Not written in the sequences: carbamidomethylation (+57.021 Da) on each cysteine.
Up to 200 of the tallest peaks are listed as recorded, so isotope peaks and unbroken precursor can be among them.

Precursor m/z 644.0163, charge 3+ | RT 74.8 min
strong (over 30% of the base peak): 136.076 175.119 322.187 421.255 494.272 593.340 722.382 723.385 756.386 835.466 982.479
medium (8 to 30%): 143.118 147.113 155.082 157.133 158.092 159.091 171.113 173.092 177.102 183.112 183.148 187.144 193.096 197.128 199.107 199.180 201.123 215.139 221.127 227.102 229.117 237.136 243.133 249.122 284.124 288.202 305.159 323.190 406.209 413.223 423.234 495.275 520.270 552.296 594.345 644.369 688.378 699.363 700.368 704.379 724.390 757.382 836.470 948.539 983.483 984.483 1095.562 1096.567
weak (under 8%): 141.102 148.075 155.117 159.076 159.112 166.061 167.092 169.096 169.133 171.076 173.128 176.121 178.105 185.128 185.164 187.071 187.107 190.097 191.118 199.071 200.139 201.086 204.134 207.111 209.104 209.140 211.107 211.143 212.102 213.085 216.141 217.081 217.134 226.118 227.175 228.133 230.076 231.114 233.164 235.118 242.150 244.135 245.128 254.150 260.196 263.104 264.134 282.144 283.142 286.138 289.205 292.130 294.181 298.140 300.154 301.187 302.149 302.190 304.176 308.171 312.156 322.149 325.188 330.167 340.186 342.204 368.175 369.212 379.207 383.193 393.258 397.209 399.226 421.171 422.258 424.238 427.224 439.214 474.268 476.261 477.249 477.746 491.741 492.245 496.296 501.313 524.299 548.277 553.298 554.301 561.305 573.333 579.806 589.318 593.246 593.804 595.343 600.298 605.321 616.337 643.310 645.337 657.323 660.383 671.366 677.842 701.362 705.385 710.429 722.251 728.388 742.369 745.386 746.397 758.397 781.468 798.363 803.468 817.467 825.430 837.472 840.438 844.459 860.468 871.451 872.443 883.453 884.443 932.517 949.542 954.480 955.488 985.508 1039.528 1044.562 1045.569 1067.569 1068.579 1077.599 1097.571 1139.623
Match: LAHVMFGPEIIEVATFR
Probability correct: 0.99
Modified residues: none
Elemental formula: C90H140N22O23S
Monoisotopic mass: 1929.0182 Da
Mass error: +4.6 ppm
Explained intensity: 64%
Bonds covered: 14 of 16
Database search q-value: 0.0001
Protein's organism: Escherichia coli
Order not shown by the fragments: L1-A2, T15-F16
Fragment annotation:
  175.119 y1+
  423.234 y3+
  494.272 y4+
  593.340 y5+
  722.382 y6+
  835.466 y7+
  1077.599 y9+
  616.337 y11++
  185.128 b2+
  322.187 b3+
  421.255 b4+
  552.296 b5+
  699.363 b6+
  756.386 b7+
  427.224 b8++
  982.479 b9+
  491.741 b9++
  1095.562 b10+
  158.092 y1-NH3+
  305.159 y2-NH3+
  406.209 y3-NH3+
  476.261 y4-H2O+
  477.249 y4-NH3+
  304.176 b3-H2O+
  157.133 a2+
  393.258 a4+
  524.299 a5+
  671.366 a6+
  728.388 a7+
  954.480 a9+
  1067.569 a10+
  143.118 VA-CO internal
  155.082 GP internal
  171.113 VA internal
  173.092 AT internal
  199.107 PE-CO internal
  199.180 II-CO internal
  201.123 EV-CO internal
  209.104 AH internal
  209.140 HV-CO internal
  211.107 EV-H2O internal
  215.139 EI-CO internal
  221.127 TF-CO internal
  227.102 PE internal
  227.175 II internal
  229.117 EV internal
  231.114 VM internal
  237.136 HV internal
  243.133 EI internal
  249.122 TF internal
  282.144 EVA-H2O internal
  284.124 GPE internal
  300.154 EVA internal
  302.149 FGP internal
  308.171 AHV internal
  340.186 PEI internal
  342.204 IEV internal
  368.175 HVM internal
  397.209 GPEI internal
  439.214 AHVM internal
  176.121 y1+ isotope
  216.141 EI-CO internal isotope
  244.135 EI internal isotope
  323.190 b3+ isotope
  422.258 b4+ isotope
  424.238 y3+ isotope
  492.245 b9++ isotope
  495.275 y4+ isotope
  553.298 b5+ isotope
  554.301 b5+ 2nd isotope
  594.345 y5+ isotope
  595.343 y5+ 2nd isotope
  700.368 b6+ isotope
  723.385 y6+ isotope
  724.390 y6+ 2nd isotope
  757.382 b7+ isotope
  836.470 y7+ isotope
  837.472 y7+ 2nd isotope
  955.488 a9+ isotope
  983.483 b9+ isotope
  984.483 b9+ 2nd isotope
  1068.579 a10+ isotope
  1096.567 b10+ isotope
  1097.571 b10+ 2nd isotope

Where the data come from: The biological material was derived from Escherichia coli. Enzyme used for proteolysis: trypsin. Spectra from Q Exactive, fragmentation method HCD.